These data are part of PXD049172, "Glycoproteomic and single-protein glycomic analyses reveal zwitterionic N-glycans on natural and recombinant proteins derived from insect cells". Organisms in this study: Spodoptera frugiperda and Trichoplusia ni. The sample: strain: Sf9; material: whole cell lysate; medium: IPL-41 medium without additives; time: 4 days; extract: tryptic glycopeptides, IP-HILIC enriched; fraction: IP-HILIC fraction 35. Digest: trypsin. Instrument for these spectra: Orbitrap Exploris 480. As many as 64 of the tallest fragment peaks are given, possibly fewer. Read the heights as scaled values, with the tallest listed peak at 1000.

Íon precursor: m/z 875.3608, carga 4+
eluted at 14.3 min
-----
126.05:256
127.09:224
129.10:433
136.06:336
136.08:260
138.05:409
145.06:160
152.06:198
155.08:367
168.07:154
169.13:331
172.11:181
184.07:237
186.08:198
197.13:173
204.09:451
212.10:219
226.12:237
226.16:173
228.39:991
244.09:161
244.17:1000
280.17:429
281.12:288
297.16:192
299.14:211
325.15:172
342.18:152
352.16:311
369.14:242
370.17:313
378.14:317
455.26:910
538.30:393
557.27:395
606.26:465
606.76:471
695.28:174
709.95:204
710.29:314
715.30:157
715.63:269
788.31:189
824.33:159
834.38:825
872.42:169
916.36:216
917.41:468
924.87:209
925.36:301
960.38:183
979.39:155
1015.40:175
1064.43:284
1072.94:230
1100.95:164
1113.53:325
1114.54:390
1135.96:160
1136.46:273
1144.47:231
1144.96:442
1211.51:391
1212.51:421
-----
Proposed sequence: SGPGAAN[Deamidated]GNHDGHDDAKNQENEAPVT[Phospho]PT[Phospho]TPNPK - possible, 55% / SGPGAANGN[Deamidated]HDGHDDAKNQENEAPVT[Phospho]PT[Phospho]TPNPK - unlikely, 10% / SGPGAANGNHDGHDDAKNQENEAPVT[Phospho]PTT[Phospho]PNPK at M+1 - unlikely, 10% / SGPGAANGNHDGHDDAKN[Deamidated]QENEAPVT[Phospho]PT[Phospho]TPNPK - unlikely, 5%
Neutral mass: 3497.414 Da
Fragment ions, taking the likeliest candidate: y2 244.17, y4 455.26, y7 834.38, y10^2+i 606.76, y8-H3PO4 917.41, y10^2 606.26, b23^2+i 1144.96, y1-H2O 129.10, y10+i 1212.51, y10-H3PO4^2 557.27, y5-H2O 538.30, y10 1211.51, y10-H3PO4+i 1114.54, y10-H3PO4 1113.53, int(PVT[Phospho]) 378.14, b5 370.17, b5-H2O 352.16, b4-H2O 281.12, b23-NH3^2+i 1136.46, int(PGA) 226.12, b23^2 1144.47, int(GPG) 212.10, b4 299.14, int(PGAA) 297.16, y2-H2O 226.16, int(AN[Deamidated]G) 244.09, b23-NH3^2 1135.96, b2 145.06, b11 979.39, a5 342.18